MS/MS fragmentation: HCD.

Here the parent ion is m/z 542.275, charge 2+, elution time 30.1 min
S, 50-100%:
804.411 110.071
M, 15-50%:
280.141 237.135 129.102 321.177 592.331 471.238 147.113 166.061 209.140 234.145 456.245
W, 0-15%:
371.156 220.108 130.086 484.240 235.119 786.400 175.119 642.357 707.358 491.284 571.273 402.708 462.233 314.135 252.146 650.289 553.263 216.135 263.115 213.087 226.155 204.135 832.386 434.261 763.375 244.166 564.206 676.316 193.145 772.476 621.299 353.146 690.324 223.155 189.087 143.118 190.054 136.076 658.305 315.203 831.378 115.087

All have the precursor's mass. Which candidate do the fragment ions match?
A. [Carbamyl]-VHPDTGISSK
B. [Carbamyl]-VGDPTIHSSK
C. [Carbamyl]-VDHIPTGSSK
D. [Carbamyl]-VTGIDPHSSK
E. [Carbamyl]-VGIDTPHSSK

Which one? A, [Carbamyl]-VHPDTGISSK.

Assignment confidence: confident
Marked peaks: 110.071 (imm(H)) | 115.087 (a1) | 129.102 (y1-H2O) | 130.086 (y1-NH3) | 147.113 (y1) | 213.087 (int PD) | 216.135 (y2-H2O) | 234.145 (y2) | 235.119 (int HP) | 252.146 (a2) | 280.141 (b2) | 314.135 (int PDT) | 321.177 (y3) | 371.156 (int PDTG) | 402.708 (y8++) | 434.261 (y4) | 462.233 (y9-H2O++) | 471.238 (y9++) | 484.240 (int PDTGI) | 491.284 (y5) | 571.273 (int PDTGIS) | 592.331 (y6) | 650.289 (b6) | 707.358 (y7) | 763.375 (b7) | 786.400 (y8-H2O) | 804.411 (y8)